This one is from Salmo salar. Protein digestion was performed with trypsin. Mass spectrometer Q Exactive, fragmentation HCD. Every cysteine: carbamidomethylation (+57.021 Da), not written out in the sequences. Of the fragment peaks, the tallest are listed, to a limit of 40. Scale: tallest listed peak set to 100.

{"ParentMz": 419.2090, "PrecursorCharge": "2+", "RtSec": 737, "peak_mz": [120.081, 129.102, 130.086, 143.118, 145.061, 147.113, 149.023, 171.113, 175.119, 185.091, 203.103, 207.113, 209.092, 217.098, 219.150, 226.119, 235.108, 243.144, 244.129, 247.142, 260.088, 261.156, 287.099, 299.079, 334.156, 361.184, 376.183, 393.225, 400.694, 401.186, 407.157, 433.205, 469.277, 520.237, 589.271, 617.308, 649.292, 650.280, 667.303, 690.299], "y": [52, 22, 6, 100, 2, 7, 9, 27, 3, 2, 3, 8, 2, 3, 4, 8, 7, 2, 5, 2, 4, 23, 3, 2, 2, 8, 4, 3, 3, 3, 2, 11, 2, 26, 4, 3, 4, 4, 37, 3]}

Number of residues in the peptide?
8 residues long.

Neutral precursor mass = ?
(m/z − 1.00728) × 2 = 836.403 Da.

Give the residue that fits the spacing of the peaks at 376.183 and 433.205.
The residue mass of glycine (G) is 57.021, which matches the gap of 57.022.

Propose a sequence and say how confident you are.
AVFSGDNK
Conf.: confident

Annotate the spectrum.
a2+	143.118
Imm-F	120.081
y6+	667.303
b2+	171.113
y5+	520.237
y2+	261.156
y1-H2O+	129.102
y4+	433.205
internal FS-CO	207.113
y1+	147.113
internal FS	235.108
y1-NH3+	130.086
y2-NH3+	244.129
y6-NH3+	650.280
internal VF-CO	219.150
internal SGD	260.088
y3+	376.183
y6-H2O+	649.292
internal GDN	287.099
internal FS-H2O	217.098
internal FSGD	407.157
internal SG	145.061
y6++	334.156
y2-H2O+	243.144
internal VF	247.142

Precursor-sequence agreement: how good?
We calculate m/z 419.2087, so the error is +0.7 ppm.

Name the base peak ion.
m/z 143.118 = a2+; the first 2 residues (AV), charge 1+, minus CO.

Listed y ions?
y1, y2, y3, y4, y5 and y6.